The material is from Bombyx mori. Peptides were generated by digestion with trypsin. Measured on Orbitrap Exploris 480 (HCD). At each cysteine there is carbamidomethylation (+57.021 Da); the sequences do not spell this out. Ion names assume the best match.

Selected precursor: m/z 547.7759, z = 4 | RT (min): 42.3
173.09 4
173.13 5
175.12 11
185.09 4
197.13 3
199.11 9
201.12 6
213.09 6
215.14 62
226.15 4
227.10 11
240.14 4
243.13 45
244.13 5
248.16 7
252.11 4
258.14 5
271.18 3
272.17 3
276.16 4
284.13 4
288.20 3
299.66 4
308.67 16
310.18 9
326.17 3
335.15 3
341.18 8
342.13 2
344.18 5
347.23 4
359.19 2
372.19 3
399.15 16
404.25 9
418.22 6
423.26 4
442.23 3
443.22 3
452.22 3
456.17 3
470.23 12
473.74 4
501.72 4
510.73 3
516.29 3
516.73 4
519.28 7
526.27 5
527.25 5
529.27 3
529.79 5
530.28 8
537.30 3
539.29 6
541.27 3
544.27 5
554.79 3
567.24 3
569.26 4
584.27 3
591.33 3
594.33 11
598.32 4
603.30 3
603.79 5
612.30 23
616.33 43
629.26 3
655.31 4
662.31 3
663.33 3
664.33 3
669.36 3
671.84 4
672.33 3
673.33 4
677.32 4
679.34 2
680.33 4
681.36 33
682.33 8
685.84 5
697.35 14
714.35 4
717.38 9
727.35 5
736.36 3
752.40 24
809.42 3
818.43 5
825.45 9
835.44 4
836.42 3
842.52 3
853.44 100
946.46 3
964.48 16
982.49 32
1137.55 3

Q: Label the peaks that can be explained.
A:
- 276.16: y2 +EK
- 404.25: y3 +K
- 519.28: y4 +D
- 616.33: y5 +P
- 308.67: y5^2
- 717.38: y6 +T
- 359.19: y6^2
- 818.43: y7 +T
- 1137.55: y10 +GDF
- 682.33: y12^2 +PE
- 226.15: b2 +KP
- 470.23: b4 +ED
- 584.27: b5 +N
- 697.35: b6 +L
- 825.45: b7 +K
- 554.79: b10^2 +PEG
- 612.30: b11^2 +D
- 685.84: b12^2 +F
- 736.36: b13^2 +T
- 258.14: y2-H2O
- 598.32: y5-H2O
- 299.66: y5-H2O^2
- 452.22: b4-H2O
- 227.10: b4-NH3^2
- 567.24: b5-NH3
- 284.13: b5-NH3^2
- 679.34: b6-H2O
- 680.33: b6-NH3
- 603.30: b11-H2O^2
- 603.79: b11-NH3^2
- 677.32: b12-NH3^2
- 727.35: b13-H2O^2
- 442.23: a4
- 669.36: a6
- 341.18: PDK internal
- 342.13: PED internal
- 399.15: PEGD internal
- 569.26: PEDNL internal

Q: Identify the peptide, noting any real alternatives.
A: KPEDNLKPEGDFTTPDKEK (99%)
Another precursor seems to contribute: IETASGNLYK, 2+, precursor 548.29. Ions: b2 243.13, y2 310.18, b3 344.18, y3 423.26, y4 537.30, y5 594.33, y6 681.36, y7 752.40, y8 853.44, y9 982.49